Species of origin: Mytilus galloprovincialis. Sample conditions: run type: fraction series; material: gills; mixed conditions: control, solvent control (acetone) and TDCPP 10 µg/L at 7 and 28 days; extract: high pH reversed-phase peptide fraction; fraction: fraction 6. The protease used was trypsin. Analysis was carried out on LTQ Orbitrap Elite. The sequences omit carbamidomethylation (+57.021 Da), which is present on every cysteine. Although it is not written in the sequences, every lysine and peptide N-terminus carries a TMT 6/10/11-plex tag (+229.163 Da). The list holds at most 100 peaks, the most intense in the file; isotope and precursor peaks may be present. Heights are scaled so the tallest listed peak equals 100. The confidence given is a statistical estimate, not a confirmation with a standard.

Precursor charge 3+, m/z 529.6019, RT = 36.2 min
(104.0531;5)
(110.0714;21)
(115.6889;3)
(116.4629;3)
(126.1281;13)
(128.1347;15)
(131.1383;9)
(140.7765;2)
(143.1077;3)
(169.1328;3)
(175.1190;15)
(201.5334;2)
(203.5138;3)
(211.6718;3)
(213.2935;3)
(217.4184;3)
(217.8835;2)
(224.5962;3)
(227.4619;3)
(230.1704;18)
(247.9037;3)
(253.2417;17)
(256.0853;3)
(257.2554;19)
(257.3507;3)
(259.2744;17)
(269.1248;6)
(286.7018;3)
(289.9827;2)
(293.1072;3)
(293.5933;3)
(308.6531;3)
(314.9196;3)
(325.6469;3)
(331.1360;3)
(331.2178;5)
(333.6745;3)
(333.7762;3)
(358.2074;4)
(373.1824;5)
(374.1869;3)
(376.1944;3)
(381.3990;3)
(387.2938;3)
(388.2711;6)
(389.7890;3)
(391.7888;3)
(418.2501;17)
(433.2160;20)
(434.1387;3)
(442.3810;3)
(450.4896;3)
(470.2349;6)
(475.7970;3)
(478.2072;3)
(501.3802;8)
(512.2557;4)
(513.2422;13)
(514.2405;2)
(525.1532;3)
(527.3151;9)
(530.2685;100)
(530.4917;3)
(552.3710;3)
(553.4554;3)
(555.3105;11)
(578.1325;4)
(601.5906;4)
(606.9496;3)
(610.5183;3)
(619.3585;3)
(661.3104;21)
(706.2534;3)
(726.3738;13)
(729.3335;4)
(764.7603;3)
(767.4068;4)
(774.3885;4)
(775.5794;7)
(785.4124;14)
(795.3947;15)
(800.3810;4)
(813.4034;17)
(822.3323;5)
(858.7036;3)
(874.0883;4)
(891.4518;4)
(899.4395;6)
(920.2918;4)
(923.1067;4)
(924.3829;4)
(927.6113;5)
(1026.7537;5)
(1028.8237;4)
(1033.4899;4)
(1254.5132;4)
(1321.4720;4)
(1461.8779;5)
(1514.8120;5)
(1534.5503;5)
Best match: TSHGGGSIMPGGGSR
Probability: 99%
Monoisotopic mass: 1585.7834 Da | Precursor error: +0.3 ppm | Share of listed intensity explained: 39% | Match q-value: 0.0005 | Protein: Uncharacterized protein (MGAL_10B077567, A0A8B6HIW0)
Identified fragments: 104.0531 -> imm M, 110.0714 -> imm H, 126.1281 -> reporter ion, 128.1347 -> reporter ion, 131.1383 -> reporter ion, 175.1190 -> y(1), 230.1704 -> cleaved tag, 269.1248 -> PGGG internal, 331.2178 -> b(1), 376.1944 -> y(4), 418.2501 -> b(2), 433.2160 -> y(5), 512.2557 -> y(6)-H2O, 513.2422 -> y(6)-NH3, 514.2405 -> y(6)-NH3 isotope, 527.3151 -> a(3), 555.3105 -> b(3), 661.3104 -> y(7), 726.3738 -> b(6), 774.3885 -> y(8), 785.4124 -> a(7), 795.3947 -> b(7)-H2O, 813.4034 -> b(7)